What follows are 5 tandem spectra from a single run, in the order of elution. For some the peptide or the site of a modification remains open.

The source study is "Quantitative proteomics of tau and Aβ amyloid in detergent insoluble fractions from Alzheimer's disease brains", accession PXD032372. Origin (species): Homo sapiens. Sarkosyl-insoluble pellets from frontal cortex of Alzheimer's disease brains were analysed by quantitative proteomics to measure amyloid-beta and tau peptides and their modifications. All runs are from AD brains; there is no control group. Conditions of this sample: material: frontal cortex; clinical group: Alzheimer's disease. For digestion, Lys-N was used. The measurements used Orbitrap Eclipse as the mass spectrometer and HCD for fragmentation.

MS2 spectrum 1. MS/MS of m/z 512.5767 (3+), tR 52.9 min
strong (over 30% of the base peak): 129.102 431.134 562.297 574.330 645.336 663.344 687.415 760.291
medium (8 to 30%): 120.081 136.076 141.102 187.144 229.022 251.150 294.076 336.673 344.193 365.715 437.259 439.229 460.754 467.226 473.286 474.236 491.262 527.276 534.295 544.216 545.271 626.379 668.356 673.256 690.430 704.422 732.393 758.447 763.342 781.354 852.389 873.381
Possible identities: {"(+57.02)-KGTFATLSELHC(+57.02)D": 0.65}
Peak identities: 120.081 [immonium F], 251.150 [int. LH], 294.076 [y(2)], 344.193 [b(3)], 431.134 [y(3)], 467.226 [int. SELH], 474.236 [b(4)-NH3], 491.262 [b(4)], 544.216 [y(4)], 545.271 [b(5)-NH3], 562.297 [b(5)], 645.336 [b(6)-H2O], 663.344 [b(6)], 673.256 [y(5)], 760.291 [y(6)], 873.381 [y(7)]

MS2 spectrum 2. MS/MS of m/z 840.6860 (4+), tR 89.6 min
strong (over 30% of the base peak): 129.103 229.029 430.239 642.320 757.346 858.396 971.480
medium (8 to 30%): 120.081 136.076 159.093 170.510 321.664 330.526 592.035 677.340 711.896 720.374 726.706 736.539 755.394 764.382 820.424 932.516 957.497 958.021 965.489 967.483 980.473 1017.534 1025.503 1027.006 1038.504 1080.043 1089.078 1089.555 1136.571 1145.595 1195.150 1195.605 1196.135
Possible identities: unknown

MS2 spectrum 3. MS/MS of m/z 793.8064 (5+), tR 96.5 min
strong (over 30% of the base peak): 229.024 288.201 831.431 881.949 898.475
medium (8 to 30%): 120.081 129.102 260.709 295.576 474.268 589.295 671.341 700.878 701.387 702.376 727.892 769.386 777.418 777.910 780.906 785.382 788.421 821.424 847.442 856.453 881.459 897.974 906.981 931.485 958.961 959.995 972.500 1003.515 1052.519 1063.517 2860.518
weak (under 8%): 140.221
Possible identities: {"KLTTPTYGDLNHLVSATM(+15.99)SGVTTC(+57.02)LRFPGQLN(+0.98)ADLR": 0.90}
Peak identities: 120.081 [immonium F], 288.201 [y(2)], 474.268 [y(4)], 589.295 [y(5)], 671.341 [b(12)++], 700.878 [y(12)++], 702.376 [y(6)], 727.892 [b(13)++], 777.418 [b(14)++], 780.906 [y(13)++], 788.421 [b(7)-NH3], 831.431 [y(14)++], 847.442 [b(16)-H2O++], 856.453 [b(16)++], 881.949 [y(15)++], 897.974 [b(17)-H2O++], 898.475 [b(17)-NH3++], 906.981 [b(17)++], 931.485 [y(16)++], 959.995 [y(17)++], 1003.515 [y(18)++], 1052.519 [b(20)++]

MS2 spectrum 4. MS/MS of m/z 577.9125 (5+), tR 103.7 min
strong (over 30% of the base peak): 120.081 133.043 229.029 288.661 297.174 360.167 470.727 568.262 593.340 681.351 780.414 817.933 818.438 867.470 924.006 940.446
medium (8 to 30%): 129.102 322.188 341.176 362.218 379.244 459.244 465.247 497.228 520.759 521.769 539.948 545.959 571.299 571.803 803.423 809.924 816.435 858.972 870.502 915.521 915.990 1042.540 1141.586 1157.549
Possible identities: {"KLHVDPENFRLLGN(+0.98)VLVC(+57.02)VLAHHFG": 0.50, "KLHVDPEN(+0.98)FRLLGNVLVC(+57.02)VLAHHFG": 0.40}
Peak identities (top candidate): 120.081 [immonium F], 133.043 [immonium C(cam)], 288.661 [b(5)-NH3++], 297.174 [b(5)++], 322.188 [int. LAH], 341.176 [y(6)++], 360.167 [y(3)], 362.218 [b(3)-NH3], 379.244 [b(3)], 459.244 [int. LAHH], 465.247 [int. LHVD], 470.727 [y(8)++], 497.228 [y(4)], 568.262 [y(5)], 593.340 [b(5)], 681.351 [y(6)], 780.414 [y(7)], 817.933 [b(14)++], 818.438 [b(14)++ isotope], 867.470 [b(15)++], 924.006 [b(16)++], 940.446 [y(8)]

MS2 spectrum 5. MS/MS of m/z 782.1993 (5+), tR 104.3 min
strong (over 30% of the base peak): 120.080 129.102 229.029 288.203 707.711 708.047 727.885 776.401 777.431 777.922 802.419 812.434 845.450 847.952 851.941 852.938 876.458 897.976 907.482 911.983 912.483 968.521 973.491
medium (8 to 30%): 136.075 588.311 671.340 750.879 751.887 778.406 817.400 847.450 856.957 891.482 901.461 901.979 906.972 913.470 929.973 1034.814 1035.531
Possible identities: {"KLTTPTYGDLNHLVSATM(+15.99)SGVTTCLRFPGQLNADLR": 0.90}
Peak identities: 120.080 [immonium F], 136.075 [immonium Y], 288.203 [y(2)], 588.311 [y(5)], 671.340 [b(12)++], 727.885 [b(13)++], 751.887 [y(13)++], 777.431 [b(14)++], 802.419 [y(14)++], 812.434 [y(7)-NH3], 845.450 [b(8)-NH3], 847.450 [b(16)-H2O++], 847.952 [b(16)-NH3++], 852.938 [y(15)++], 897.976 [b(17)-H2O++], 906.972 [b(17)++]